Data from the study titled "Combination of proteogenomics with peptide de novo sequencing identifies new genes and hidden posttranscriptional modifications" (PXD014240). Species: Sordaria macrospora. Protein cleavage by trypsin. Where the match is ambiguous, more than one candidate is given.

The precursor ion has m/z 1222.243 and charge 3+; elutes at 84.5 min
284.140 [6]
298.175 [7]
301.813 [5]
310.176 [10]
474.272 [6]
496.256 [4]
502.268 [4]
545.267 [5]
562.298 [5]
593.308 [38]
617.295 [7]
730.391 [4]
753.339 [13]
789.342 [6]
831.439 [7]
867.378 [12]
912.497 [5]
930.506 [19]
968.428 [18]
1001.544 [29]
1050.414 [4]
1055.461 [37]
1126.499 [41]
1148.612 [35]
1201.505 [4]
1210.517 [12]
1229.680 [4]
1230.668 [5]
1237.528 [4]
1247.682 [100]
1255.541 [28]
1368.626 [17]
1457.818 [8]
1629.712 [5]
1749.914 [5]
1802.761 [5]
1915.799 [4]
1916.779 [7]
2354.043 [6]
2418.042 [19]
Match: KVGYNPATVAFVPISGFN(deam)GDNM(ox)LEASTNC(cam)PWYK
P(correct): 75%
Next best: KVGYNPATVAFVPISGFNGDN(deam)M(ox)LEASTNC(cam)PWYK (5%); other (20%)
Same sequence; the site is what is uncertain.
Precursor neutral mass: 3663.707 Da
Peak annotations (top candidate):
284.140 [6] <int(PW)>
298.175 [7] <int(PIS)>
301.813 [5] <?>
310.176 [10] <y2>
474.272 [6] <?>
496.256 [4] <y3>
502.268 [4] <int(PISGF)>
545.267 [5] <b5-NH3>
562.298 [5] <b5>
593.308 [38] <y4>
617.295 [7] <int(PISGFN(deam))>
730.391 [4] <b7>
753.339 [13] <y5>
789.342 [6] <?>
831.439 [7] <b8>
867.378 [12] <y6>
912.497 [5] <b9-H2O>
930.506 [19] <b9>
968.428 [18] <y7>
1001.544 [29] <b10>
1050.414 [4] <?>
1055.461 [37] <y8>
1126.499 [41] <y9>
1148.612 [35] <b11>
1201.505 [4] <?>
1210.517 [12] <?>
1229.680 [4] <b12-H2O>
1230.668 [5] <?>
1237.528 [4] <y10-H2O>
1247.682 [100] <b12>
1255.541 [28] <y10>
1368.626 [17] <y11>
1457.818 [8] <b14>
1629.712 [5] <y13>
1749.914 [5] <?>
1802.761 [5] <?>
1915.799 [4] <?>
1916.779 [7] <y16>
2354.043 [6] <y21-CH4SO>
2418.042 [19] <y21>